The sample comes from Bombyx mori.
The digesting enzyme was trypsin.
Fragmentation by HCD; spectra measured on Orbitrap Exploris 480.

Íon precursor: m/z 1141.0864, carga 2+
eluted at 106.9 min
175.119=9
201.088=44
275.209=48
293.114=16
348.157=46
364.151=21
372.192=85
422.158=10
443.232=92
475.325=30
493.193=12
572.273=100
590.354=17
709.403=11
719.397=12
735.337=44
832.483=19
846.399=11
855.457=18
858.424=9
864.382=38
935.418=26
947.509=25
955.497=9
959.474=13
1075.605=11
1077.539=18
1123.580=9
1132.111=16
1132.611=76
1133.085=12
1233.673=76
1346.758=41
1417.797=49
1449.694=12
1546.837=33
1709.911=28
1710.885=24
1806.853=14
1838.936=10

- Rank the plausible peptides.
  [Gln->pyro-Glu]-QIFAEYEALTGKDIEDSIKK, 99%

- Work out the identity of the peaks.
  * 201.088 = int(AE)
* 275.209 = y2
* 293.114 = int(EY)
* 348.157 = int(FAE)
* 364.151 = int(AEY)
* 372.192 = b3
* 422.158 = int(EYE)
* 443.232 = b4
* 475.325 = y4
* 493.193 = int(AEYE)
* 572.273 = b5
* 590.354 = y5
* 709.403 = y13 2+
* 719.397 = y6
* 735.337 = b6
* 832.483 = y7
* 855.457 = y15 2+
* 864.382 = b7
* 935.418 = b8
* 947.509 = y8
* 955.497 = y17 2+
* 1075.605 = y9
* 1233.673 = y11
* 1346.758 = y12
* 1417.797 = y13
* 1449.694 = b13
* 1546.837 = y14
* 1709.911 = y15
* 1806.853 = b16
* 1838.936 = y16

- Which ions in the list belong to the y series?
  y2, y4, y5, y6, y7, y8, y9, y11, y12, y13, y14, y15, y16 and y17.

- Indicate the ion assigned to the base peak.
  m/z 572.273 corresponds to b5, i.e. the first 5 residues (QIFAE), charge 1+.

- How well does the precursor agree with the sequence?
  Expected m/z 1141.0835; deviation +2.5 ppm.